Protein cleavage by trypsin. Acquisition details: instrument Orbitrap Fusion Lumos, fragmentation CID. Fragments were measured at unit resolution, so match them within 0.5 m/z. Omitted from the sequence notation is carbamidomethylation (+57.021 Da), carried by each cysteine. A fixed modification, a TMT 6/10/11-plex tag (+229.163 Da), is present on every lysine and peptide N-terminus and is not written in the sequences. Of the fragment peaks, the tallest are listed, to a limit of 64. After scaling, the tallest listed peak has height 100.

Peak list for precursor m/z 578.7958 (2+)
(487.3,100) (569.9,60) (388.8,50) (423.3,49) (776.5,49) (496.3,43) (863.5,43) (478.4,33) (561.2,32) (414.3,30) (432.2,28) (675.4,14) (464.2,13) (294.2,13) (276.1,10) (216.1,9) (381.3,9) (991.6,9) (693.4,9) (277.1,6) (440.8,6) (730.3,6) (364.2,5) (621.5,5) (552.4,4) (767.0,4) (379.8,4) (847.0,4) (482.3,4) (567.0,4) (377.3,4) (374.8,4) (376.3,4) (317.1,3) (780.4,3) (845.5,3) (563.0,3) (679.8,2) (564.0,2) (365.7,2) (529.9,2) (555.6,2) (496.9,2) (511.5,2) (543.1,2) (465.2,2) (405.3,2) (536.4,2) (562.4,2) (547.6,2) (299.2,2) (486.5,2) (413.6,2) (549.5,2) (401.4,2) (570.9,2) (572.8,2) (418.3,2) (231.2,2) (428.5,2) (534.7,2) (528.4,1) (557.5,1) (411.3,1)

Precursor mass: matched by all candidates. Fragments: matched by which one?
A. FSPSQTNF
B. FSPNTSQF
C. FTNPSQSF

B fits best.

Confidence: 0.99
Identified fragments: 276.1 y2-H2O, 294.2 y2, 364.2 y3-NH3, 377.3 b1, 381.3 y3, 464.2 b2 or y4-H2O, 482.3 y4, 561.2 b3, 562.4 b3 M+1, 569.9 p-H2O++, 675.4 b4, 693.4 y6, 776.5 b5, 780.4 y7, 845.5 b6-H2O, 863.5 b6, 991.6 b7